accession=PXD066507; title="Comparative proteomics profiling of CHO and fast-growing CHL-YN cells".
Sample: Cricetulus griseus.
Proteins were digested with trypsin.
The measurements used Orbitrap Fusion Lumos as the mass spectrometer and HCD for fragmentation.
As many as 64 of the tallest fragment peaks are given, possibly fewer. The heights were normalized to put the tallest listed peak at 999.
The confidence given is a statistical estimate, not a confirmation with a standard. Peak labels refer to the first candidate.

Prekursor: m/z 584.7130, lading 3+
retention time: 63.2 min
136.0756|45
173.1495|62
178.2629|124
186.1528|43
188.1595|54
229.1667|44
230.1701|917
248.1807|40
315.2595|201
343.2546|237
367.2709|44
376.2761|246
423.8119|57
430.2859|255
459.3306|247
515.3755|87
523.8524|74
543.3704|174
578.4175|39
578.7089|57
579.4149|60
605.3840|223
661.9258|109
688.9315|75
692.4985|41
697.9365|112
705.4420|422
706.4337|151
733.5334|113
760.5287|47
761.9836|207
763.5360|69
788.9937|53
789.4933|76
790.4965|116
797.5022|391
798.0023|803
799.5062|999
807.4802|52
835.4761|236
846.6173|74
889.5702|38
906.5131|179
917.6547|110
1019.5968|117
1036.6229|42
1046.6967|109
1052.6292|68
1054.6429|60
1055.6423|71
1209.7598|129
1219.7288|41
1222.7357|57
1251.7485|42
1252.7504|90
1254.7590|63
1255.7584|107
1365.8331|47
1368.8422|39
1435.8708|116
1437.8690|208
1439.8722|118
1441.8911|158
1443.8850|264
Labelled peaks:
136.08	immonium Y
230.17	tag ion
315.26	a_1
343.25	b_1
367.27	y_2^2+
376.28	y_1
423.81	y_3^2+
430.29	b_2
459.33	y_4^2+
515.38	a_3
523.85	y_5^2+
543.37	b_3
578.71	prec-18^3+
605.38	y_6^2+
661.93	y_7^2+
688.93	b_8^2+
705.44	y_8^2+
706.43	b_4
733.53	y_2
807.48	a_5
835.48	b_5
846.62	y_3
906.51	b_6
917.65	y_4
1019.60	b_7
1046.70	y_5
1209.76	y_6
Top hit: (tmt)-LSIYEALK(tmt)K(tmt)
Confidence: near certain
Modifications: a TMT 6/10/11-plex tag on the N-terminus, a TMT 6/10/11-plex tag on K8 and a TMT 6/10/11-plex tag on K9 | Formula: C74[13C]12H145N14[15N]3O20 | Precursor error: +0.4 ppm | Bonds covered: 8 of 8 | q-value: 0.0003 | Precursor neutral mass: 1751.117 Da | Stretches of unproven order: none